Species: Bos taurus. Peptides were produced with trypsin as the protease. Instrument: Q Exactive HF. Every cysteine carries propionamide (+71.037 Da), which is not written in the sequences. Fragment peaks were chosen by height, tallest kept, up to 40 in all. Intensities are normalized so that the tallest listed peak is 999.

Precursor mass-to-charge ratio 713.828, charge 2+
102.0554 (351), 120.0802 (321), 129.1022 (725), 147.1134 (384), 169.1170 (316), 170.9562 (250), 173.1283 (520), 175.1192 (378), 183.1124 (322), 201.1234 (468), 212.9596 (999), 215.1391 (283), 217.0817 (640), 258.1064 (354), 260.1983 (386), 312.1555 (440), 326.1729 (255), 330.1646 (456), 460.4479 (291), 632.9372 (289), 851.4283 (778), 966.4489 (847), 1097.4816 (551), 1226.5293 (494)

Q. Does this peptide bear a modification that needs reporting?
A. None to report.

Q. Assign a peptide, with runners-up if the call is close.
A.
  LSEMDSFNNELK, high

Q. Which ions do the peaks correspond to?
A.
| m/z | ion |
|---|---|
| 102.0554 | imm E |
| 120.0802 | imm F |
| 129.1022 | y1-H2O+ |
| 147.1134 | y1+ |
| 173.1283 | a2+ |
| 183.1124 | b2-H2O+ |
| 201.1234 | b2+ |
| 217.0817 | SE internal |
| 260.1983 | y2+ |
| 312.1555 | b3-H2O+ |
| 330.1646 | b3+ |
| 851.4283 | y7+ |
| 966.4489 | y8+ |
| 1097.4816 | y9+ |
| 1226.5293 | y10+ |

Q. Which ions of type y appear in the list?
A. y1, y2, y7, y8, y9 and y10.

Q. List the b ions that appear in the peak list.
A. b2 and b3.

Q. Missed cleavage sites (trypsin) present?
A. It has none.

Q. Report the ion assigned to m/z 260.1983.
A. The annotation at m/z 260.1983 is y2+, which stands for the last 2 residues (LK), charge 1+.